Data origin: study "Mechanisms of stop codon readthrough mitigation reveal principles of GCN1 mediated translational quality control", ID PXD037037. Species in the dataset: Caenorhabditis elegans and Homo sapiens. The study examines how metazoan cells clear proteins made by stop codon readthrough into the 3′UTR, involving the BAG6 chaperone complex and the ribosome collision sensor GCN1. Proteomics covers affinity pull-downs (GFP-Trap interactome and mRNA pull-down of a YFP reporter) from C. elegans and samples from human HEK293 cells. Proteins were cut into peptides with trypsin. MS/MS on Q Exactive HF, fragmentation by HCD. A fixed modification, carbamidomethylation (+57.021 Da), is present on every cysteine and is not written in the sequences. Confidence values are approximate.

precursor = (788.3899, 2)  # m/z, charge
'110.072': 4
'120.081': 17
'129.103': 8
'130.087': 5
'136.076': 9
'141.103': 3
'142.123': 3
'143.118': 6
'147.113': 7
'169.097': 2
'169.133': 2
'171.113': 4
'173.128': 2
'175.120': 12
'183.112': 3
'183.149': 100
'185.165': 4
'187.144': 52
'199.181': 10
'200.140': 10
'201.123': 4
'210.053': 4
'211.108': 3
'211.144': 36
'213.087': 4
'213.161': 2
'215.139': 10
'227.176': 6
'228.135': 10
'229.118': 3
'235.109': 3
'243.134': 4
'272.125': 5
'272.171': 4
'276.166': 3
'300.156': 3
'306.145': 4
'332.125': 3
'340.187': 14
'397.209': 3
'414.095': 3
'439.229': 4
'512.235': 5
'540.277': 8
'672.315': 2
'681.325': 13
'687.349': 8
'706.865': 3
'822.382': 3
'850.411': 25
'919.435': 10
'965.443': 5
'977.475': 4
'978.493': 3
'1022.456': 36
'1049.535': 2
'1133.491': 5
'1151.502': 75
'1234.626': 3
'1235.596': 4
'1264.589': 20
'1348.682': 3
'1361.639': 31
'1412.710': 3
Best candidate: TIPIEGDYFTYTR
Confidence: 0.99
PTMs: none
Chemical formula: C73H106N16O23
Calculated mass: 1574.7617 Da
Precursor mass error: +2.3 ppm
Cleavages seen: 11 of 12
Protein match: Aldehyde dehydrogenase domain-containing protein (alh-1, Q20780)
Position in protein: 153-165
Taxon: Caenorhabditis elegans
Residues whose order the peaks leave open: T1-I2
Marked peaks: y1 +R = 175.12, y2 +T = 276.17, y3 +Y = 439.23, y4 +T = 540.28, y5 +F = 687.35, y6 +Y = 850.41, y7 +D = 965.44, y8 +G = 1022.46, y9 +E = 1151.50, y10 +I = 1264.59, y11 +P = 1361.64, y11(2+) = 681.33, b2 +TI = 215.14, y9-18 = 1133.49, y11-18(2+) = 672.32, a2 = 187.14, internal-IP-28 = 183.15, internal-IP = 211.14, internal-IE = 243.13, internal-IEG = 300.16, internal-PIE = 340.19, internal-PIEG = 397.21, internal-PIEGD = 512.24, imm F = 120.08, imm Y = 136.08